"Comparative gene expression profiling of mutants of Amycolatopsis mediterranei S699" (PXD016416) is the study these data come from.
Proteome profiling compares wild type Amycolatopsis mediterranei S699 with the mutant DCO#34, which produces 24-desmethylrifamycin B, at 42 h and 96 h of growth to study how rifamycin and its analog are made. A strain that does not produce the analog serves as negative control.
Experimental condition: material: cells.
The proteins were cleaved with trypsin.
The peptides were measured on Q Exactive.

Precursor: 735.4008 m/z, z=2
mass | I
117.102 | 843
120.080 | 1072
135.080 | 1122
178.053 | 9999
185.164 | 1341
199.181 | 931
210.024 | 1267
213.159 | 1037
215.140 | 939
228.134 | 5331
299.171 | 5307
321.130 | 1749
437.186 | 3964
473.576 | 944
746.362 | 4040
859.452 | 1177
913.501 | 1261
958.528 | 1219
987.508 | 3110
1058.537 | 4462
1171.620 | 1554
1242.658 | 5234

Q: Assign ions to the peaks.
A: [(228.13, "b2"), (299.17, "b3"), (746.36, "y6"), (859.45, "y7"), (987.51, "y8"), (1058.54, "y9"), (1171.62, "y10"), (1242.66, "y11")]

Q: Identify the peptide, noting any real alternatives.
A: VQALAQLAELEER [0.99]

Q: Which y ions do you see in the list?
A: y6, y7, y8, y9, y10 and y11.

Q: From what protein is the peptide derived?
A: Chromosome partition protein Smc (smc, A0A9R0U792), residues 749 to 761.

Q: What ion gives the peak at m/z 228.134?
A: m/z 228.134 is b2: the first 2 residues (VQ), charge 1+.